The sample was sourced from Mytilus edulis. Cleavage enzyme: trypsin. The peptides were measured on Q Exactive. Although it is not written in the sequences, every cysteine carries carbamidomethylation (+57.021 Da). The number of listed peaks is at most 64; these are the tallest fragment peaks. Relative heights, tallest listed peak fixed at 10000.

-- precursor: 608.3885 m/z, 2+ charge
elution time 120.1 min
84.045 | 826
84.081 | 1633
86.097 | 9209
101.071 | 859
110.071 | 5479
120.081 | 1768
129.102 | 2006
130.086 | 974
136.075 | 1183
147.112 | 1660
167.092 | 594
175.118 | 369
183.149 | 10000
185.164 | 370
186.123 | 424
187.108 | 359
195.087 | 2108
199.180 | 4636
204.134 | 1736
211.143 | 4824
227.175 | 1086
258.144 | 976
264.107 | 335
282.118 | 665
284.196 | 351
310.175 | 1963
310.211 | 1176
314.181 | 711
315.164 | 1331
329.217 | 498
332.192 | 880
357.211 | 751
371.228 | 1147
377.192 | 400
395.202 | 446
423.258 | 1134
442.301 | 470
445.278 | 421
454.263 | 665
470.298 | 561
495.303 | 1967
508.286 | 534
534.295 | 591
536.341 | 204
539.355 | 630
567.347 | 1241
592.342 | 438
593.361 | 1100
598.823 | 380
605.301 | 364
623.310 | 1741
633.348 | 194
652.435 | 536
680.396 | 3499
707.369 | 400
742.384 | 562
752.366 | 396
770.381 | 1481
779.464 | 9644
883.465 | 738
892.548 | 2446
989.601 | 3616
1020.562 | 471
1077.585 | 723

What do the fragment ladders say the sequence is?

Neutral precursor mass: 1214.762 Da, from m/z 608.3885 at charge 2+.

Take water plus a proton (19.018) as the start and read the y series from the C-terminus:
y1 147.112: +128.094 = K
y2 310.175: +163.063 = Y
y3 423.258: +113.083 = L/I
y4 536.341: +113.083 = L/I
y5 593.361: +57.020 = G
y6 680.396: +87.035 = S
y7 779.464: +99.068 = V
y8 892.548: +113.084 = L/I
y9 989.601: +97.053 = P
MH+ - last y ion: 226.17 = perhaps L/I + L/I

Sequence with mass gaps: (226.17 Da)PLVSGLLYK. Each L may be isoleucine.

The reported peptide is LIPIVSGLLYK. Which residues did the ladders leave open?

LI accounts for the 226.17 gap (calc. 226.168).
The whole peptide comes to 1214.764 Da, against 1214.762 measured.

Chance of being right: 99%
Annotation: imm K-NH3 (84.081), imm L/I (86.097), y1-H2O (129.102), y1-NH3 (130.086), imm Y (136.075), y1 (147.112), int. IP-CO (183.149), int. VS (187.108), a2 (199.180), int. IP (211.143), b2 (227.175), int. SGL (258.144), int. GLL (284.196), y2 (310.175), int. PIV (310.211), y6-NH3^2+ (332.192), int. IVSG (357.211), int. SGLL (371.228), y3 (423.258), int. PIVSG (454.263), y9^2+ (495.303), y4 (536.341), int. PIVSGL (567.347), y5 (593.361), y6 (680.396), y7 (779.464), y8 (892.548), y9 (989.601)
Likely interfering peptide: HGSLLDFLQGK/2 at m/z 607.83, with b2 (195.087), y2 (204.134), b3 (282.118), b4 (395.202), y4 (445.278), b5 (508.286), y5 (592.342), b6 (623.310), y6 (707.369), b7 (770.381), b8 (883.465), y9 (1020.562), y10 (1077.585)